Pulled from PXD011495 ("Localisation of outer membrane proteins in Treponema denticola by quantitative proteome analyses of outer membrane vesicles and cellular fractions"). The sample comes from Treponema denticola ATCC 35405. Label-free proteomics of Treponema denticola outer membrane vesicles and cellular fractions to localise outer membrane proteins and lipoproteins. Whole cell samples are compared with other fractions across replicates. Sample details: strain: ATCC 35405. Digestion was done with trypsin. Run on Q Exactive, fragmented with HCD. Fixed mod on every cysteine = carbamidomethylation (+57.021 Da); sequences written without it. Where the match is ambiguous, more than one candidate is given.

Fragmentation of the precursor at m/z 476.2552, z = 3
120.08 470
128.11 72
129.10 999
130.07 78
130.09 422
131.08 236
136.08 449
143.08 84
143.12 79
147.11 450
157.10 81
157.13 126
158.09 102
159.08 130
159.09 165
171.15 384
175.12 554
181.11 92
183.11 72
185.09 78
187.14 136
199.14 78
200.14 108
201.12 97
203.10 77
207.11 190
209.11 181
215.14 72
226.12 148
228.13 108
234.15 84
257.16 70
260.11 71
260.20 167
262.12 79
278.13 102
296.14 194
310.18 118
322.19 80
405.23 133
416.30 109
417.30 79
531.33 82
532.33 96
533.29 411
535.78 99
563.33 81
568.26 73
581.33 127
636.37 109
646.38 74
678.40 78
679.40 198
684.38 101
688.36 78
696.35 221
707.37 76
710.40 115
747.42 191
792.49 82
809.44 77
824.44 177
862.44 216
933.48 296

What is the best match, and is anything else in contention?
VVSAHADTLGAMVR
Probability: 99%

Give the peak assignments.
- y1-NH3, 158.09
- a2, 171.15
- y1, 175.12
- b2, 199.14
- y2-NH3, 257.16
- int GAM, 260.11
- int SAH-H2O, 278.13
- int SAH, 296.14
- y3, 405.23
- y5, 533.29
- y10++, 535.78
- y6, 646.38
- y7, 747.42
- y8, 862.44
- y9, 933.48

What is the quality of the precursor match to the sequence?
Compared with the calculated m/z (476.2539), the error amounts to +2.8 ppm.

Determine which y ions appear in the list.
y1, y3, y5, y6, y7, y8, y9 and y10.

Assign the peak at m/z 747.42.
The annotation at m/z 747.42 is y7, which stands for the last 7 residues (TLGAMVR), charge 1+.